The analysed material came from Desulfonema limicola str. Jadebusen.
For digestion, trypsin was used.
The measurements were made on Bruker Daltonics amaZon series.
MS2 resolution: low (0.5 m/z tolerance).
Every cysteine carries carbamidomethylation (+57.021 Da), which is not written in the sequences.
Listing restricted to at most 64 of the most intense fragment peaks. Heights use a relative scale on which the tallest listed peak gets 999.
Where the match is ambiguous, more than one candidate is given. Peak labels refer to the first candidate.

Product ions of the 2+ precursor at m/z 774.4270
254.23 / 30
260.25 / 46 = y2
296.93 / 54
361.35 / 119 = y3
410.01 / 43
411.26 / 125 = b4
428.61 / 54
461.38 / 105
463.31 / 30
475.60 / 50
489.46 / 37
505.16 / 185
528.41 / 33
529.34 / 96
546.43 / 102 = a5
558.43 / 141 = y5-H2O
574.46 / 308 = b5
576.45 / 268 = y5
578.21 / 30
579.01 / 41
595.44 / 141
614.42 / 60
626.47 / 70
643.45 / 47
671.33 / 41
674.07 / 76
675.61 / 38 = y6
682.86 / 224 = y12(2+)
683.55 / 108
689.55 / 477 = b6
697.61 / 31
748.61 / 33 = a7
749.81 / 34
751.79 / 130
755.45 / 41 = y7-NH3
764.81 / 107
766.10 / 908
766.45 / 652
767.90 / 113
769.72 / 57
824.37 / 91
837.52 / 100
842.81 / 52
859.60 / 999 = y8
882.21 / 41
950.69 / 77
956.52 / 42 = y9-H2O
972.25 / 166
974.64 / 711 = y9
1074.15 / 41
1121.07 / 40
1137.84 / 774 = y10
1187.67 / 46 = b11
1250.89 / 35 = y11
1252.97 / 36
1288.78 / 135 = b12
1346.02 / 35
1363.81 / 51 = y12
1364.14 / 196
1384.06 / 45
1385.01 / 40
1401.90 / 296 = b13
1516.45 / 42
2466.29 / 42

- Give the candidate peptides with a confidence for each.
  IAIIYDSPVTNTIK
Match probability: 99%